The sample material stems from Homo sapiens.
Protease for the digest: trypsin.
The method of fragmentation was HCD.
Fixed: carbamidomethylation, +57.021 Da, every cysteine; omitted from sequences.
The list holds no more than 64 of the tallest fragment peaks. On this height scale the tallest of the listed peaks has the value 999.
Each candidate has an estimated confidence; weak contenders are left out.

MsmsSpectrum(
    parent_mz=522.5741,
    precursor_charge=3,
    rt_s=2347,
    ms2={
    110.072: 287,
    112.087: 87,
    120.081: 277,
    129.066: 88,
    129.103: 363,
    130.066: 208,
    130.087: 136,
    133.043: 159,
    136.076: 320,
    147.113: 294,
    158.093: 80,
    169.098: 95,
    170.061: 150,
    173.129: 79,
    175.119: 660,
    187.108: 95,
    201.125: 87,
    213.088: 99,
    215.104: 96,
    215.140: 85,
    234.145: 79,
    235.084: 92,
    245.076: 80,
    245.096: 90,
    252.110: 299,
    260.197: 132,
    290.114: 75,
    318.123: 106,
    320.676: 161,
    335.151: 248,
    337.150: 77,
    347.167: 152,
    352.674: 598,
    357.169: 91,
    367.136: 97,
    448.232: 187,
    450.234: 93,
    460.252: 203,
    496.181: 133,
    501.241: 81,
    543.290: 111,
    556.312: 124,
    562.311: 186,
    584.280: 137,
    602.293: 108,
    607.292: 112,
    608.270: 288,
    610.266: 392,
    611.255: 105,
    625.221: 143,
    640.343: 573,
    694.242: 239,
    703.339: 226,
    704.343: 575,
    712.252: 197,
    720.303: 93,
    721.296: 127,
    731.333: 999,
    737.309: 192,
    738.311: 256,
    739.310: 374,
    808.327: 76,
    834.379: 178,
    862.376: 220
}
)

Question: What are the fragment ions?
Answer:
175.119  y1 +R
347.167  y3 +GD
460.252  y4 +I
607.292  y5 +M(+15.99)
704.343  y6 +P
352.674  y6 2+
501.241  b5
602.293  b6 +T
731.333  b7 +E
862.376  b8 +M
158.093  y1-NH3
543.290  y5-CH4SO
640.343  y6-CH4SO
320.676  y6-CH4SO 2+
584.280  b6-H2O
357.169  b7-H2O 2+
703.339  a7
834.379  a8
112.087  immonium R-NH3

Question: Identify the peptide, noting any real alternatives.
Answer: {"REGTGTEMPM(+15.99)IGDR": "99%"}
Looks chimeric with: NHDEESLECLCR [z=3] - b2 252.110, y2 335.151, b3 367.136, y3 448.232, b4 496.181, y4 608.270, b5 625.221, b6 712.252, y5 737.309